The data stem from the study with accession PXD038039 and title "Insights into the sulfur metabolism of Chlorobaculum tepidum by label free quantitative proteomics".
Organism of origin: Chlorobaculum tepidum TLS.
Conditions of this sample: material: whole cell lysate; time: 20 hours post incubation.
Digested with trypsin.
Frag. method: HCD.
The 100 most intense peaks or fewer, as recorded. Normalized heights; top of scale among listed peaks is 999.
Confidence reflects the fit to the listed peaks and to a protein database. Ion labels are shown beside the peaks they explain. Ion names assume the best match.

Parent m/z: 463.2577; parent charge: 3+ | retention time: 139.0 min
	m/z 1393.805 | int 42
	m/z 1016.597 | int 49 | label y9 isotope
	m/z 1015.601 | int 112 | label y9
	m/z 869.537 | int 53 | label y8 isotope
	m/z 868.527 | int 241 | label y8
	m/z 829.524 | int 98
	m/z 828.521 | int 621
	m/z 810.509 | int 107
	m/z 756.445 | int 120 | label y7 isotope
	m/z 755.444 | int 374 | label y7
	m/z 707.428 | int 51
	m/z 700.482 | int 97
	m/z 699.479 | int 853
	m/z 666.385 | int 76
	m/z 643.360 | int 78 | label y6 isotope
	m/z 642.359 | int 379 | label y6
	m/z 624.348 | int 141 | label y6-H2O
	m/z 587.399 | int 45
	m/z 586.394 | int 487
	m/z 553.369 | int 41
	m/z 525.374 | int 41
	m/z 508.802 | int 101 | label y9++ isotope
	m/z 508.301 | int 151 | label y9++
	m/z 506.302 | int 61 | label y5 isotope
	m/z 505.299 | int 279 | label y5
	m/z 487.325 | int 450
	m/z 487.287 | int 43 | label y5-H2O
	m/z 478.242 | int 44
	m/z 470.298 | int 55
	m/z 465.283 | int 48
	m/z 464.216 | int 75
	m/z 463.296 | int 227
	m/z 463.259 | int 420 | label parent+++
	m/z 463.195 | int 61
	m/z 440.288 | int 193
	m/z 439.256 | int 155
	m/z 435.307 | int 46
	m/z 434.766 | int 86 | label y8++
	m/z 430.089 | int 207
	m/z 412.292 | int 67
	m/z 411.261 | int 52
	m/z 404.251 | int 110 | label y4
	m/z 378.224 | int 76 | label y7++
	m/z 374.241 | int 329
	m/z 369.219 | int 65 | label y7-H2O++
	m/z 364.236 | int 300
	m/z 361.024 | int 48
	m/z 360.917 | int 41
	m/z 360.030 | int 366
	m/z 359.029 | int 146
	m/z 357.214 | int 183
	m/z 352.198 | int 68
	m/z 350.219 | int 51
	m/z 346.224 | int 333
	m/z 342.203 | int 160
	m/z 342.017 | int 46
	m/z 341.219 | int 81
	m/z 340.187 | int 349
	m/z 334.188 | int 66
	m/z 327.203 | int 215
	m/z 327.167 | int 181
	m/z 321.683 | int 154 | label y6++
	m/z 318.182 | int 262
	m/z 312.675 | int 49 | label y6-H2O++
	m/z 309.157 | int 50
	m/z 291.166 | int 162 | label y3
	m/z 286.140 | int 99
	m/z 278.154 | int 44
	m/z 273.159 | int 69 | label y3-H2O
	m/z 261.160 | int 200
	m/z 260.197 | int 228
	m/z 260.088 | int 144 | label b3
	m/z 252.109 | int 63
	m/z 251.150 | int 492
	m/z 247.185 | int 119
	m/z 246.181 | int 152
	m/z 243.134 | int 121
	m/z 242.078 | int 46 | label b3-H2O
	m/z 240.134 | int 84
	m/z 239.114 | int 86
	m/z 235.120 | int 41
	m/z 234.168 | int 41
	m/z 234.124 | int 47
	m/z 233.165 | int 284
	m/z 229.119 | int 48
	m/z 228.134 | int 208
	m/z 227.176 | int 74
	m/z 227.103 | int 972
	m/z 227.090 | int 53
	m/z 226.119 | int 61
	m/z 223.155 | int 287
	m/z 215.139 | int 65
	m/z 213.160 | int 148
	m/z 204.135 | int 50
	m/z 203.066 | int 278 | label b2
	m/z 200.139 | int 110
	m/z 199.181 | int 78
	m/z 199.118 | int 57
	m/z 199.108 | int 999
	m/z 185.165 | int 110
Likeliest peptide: SDGLFLLHTIGSK
Reliability: 0.99
Alternatives: nothing close
Chemical formula: C63H102N16O19; Monoisotopic mass: 1386.7507 Da; Precursor error: +0.4 ppm; Observed mass: 1386.751 Da